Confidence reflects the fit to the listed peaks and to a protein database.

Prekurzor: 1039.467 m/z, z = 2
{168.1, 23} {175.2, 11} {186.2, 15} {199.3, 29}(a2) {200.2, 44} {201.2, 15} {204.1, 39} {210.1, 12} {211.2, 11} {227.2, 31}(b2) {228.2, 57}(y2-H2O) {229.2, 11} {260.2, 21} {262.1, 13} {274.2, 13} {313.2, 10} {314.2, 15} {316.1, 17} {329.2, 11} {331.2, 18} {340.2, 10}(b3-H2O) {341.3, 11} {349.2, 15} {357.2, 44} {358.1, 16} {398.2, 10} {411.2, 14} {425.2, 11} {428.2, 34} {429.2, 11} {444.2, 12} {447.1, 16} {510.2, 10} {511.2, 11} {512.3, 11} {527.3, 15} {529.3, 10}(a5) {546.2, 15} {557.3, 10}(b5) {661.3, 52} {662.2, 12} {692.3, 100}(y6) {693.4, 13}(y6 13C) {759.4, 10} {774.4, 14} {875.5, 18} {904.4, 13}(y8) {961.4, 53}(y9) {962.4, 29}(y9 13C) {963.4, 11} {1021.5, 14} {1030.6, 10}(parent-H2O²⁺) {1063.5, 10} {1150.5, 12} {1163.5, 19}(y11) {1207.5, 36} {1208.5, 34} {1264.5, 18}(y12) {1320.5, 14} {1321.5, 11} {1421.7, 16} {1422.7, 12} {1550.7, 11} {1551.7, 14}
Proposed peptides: {"LLMQAEQTSDGPDPCDMVK": "good, 90%"}
Bonds covered: 7 of 18; Protein's organism: Mus musculus; Precursor neutral mass: 2076.919 Da; Order not fixed by the main ion series: M3-A5, E6-Q7, S9-D10, P12-D13, P14-K19

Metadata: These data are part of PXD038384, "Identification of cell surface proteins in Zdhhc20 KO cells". Organism: Mus musculus. Enzymatic digestion was performed using trypsin. Instrument: Orbitrap Fusion Lumos (fragmentation by HCD). Fragment masses are of low resolution, good to about 0.5 m/z.